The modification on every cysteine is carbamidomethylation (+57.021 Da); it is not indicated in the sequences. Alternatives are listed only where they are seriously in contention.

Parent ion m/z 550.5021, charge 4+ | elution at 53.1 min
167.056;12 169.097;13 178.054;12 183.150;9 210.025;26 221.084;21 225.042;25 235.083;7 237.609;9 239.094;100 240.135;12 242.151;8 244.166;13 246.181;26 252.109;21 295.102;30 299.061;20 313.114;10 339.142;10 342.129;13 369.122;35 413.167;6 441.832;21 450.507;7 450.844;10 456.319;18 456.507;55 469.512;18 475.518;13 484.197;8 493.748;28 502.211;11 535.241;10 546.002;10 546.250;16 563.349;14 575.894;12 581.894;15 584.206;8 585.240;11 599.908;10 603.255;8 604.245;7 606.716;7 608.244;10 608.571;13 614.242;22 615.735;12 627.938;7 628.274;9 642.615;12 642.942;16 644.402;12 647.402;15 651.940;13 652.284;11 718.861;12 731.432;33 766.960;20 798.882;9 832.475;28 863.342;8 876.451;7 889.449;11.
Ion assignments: 246.181 -> y2 | 456.319 -> y4 | 644.402 -> y6 | 731.432 -> y7 | 832.475 -> y8 | 718.861 -> y13(2+) | 798.882 -> y14(2+) | 252.109 -> b2 | 339.142 -> b3 | 502.211 -> b4 | 603.255 -> b5 | 456.507 -> b11(3+) | 581.894 -> b15(3+) | 614.242 -> b16(3+) | 651.940 -> b17(3+) | 235.083 -> b2-17 | 484.197 -> b4-18 | 585.240 -> b5-18 | 863.342 -> b15-18(2+) | 546.002 -> parent-18(4+) | 546.250 -> parent-17(4+)
Sequences that fit:
1) HNSYTCEATHKTSTSPIVK, carrying a potassium ion in place of a proton (+37.956 Da) at an undetermined site (good, 90%)

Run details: The study covers Homo sapiens and Mus musculus. enzyme=trypsin. The spectra were recorded on Q Exactive.